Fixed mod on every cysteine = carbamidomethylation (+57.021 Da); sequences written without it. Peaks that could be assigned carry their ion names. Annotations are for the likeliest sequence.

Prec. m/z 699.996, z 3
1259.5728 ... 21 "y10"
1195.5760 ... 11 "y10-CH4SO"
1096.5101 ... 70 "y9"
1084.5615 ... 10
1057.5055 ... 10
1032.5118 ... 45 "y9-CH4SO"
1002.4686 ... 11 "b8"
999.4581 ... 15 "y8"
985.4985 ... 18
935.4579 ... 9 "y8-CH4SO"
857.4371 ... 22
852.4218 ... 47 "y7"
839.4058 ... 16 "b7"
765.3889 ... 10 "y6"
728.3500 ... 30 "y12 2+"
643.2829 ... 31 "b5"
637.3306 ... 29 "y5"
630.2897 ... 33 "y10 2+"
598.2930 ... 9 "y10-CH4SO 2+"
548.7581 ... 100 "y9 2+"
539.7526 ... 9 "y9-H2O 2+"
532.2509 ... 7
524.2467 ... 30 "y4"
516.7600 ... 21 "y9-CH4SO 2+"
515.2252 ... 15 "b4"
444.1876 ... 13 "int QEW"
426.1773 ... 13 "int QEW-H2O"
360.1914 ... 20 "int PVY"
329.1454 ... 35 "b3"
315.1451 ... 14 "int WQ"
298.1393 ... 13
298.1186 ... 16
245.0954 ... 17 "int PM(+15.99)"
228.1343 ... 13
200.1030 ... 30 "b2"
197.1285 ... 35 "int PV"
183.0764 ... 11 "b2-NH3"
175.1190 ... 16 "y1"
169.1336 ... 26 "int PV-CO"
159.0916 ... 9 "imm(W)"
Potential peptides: {"AQEWQPVYPM(+15.99)SQLSFDR": 0.99}
Mods: oxidation on M10 | Cleavages seen: 12 of 16 | Protein: Tyrosine-protein kinase JAK1 (JAK1, P23458) | Organism: Homo sapiens | Precursor neutral mass: 2096.966 Da | Stretches of unproven order: A1-Q2, P6-V7, S14-D16

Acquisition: The sample analysed here came from Homo sapiens. Recorded for this sample: strain: A549; material: cells; treatment: TNF-alpha; extract: FLAG-TNF receptor complex pull-down, in-gel digestion; method: SILAC labelling; fraction: 2. Cleaved with trypsin. Acquired with HCD fragmentation.